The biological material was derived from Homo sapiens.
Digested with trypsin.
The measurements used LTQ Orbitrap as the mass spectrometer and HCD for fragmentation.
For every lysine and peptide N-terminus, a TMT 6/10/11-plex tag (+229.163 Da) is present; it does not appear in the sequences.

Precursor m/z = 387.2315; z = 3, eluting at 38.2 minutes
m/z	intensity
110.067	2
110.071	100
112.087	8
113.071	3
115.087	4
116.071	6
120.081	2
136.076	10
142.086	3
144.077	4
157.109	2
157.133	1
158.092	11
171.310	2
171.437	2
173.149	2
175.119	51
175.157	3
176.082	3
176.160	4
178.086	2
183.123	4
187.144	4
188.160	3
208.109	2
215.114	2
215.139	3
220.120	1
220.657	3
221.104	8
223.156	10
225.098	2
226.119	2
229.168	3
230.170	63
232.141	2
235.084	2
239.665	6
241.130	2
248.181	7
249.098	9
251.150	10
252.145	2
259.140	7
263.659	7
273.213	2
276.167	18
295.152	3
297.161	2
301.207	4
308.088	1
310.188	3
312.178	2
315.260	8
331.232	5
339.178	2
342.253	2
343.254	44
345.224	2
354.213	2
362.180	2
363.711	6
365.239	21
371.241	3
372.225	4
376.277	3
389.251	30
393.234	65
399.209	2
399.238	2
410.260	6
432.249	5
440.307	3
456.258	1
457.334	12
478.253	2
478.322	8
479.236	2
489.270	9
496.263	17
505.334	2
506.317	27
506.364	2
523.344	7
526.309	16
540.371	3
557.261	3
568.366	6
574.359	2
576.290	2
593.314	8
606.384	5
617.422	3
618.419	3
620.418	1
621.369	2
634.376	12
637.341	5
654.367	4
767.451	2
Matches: {"YIQHLTR": "98%"}
Theoretical neutral mass: 1158.6712 Da
Precursor mass error: +1.2 ppm
Matched intensity: 63%
Bond coverage: 6 of 6
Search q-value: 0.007
Taxon: Homo sapiens
Observed mass: 1158.673 Da
Assignments: 110.07 (H immonium), 393.23 (b1), 230.17 (intact tag), 175.12 (y1), 389.25 (y3), 506.32 (b2), 365.24 (a1), 276.17 (y2), 526.31 (y4), 634.38 (b3), 158.09 (y1-NH3), 136.08 (Y immonium), 223.16 (HL-CO internal), 251.15 (HL internal), 112.09 (R-NH3 immonium), 478.32 (a2), 259.14 (y2-NH3), 263.66 (y4++), 637.34 (y5-NH3), 606.38 (a3), 372.23 (y3-NH3), 654.37 (y5), 187.14 (LT-CO internal), 371.24 (y3-H2O), 215.14 (LT internal), 767.45 (y6), 157.11 (y1-H2O)
Likely interfering peptide: LPQPPSHR (3+), giving 312.18 (y2), 399.21 (y3), 440.31 (b2), 496.26 (y4), 568.37 (b3), 593.31 (y5)